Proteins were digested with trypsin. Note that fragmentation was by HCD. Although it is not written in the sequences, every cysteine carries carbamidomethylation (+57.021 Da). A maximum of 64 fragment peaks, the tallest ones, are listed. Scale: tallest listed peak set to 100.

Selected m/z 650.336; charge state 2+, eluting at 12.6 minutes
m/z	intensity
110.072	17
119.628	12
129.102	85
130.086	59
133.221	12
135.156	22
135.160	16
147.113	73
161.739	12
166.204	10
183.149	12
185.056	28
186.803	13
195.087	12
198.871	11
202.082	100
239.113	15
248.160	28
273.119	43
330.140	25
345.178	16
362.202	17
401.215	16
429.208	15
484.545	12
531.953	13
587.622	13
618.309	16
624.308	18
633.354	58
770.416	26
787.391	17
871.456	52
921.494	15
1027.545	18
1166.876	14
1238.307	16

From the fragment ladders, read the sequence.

Neutral precursor mass: 1298.657 Da, from m/z 650.336 at charge 2+.

y-ion ladder, read starting at the C-terminus, from H2O plus a proton (19.018):
y1 147.113: +128.095 = K
y2 248.160: +101.047 = T
y3 362.202: +114.042 = N
y? 633.354: +271.152 = an open gap
y? 770.416: +137.062 = H
y? 871.456: +101.040 = T
y? 1027.545: +156.089 = a gap, perhaps R, or G + V
From the final y ion to the whole peptide (MH+): 272.12 = an open gap

b ladder, starting at 1.007 for a proton, read from the N-terminus:
b2 202.082: +201.075 = a gap, perhaps N + S
b3 273.119: +71.037 = A
b4 330.140: +57.021 = G
b5 429.208: +99.068 = V

Reading, N- to C-terminus: <201.075>AGVTH<271.152>NTK (unresolved stretches are given as masses).

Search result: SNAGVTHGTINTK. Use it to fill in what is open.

201.075 = SN (calculated 201.075)
271.152 = GTI (calculated 271.153)
Calculated mass 1298.658 Da; observed 1298.657 Da.

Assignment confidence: 0.99
Annotated peaks: 110.072 [H immonium], 129.102 [y_1-H2O], 130.086 [y_1-NH3], 147.113 [y_1], 185.056 [b_2-NH3], 195.087 [internal HG], 202.082 [b_2], 239.113 [internal TH], 248.160 [y_2], 273.119 [b_3], 330.140 [b_4], 345.178 [y_3-NH3], 362.202 [y_3], 401.215 [a_5], 429.208 [b_5], 633.354 [y_6], 770.416 [y_7], 871.456 [y_8], 1027.545 [y_10]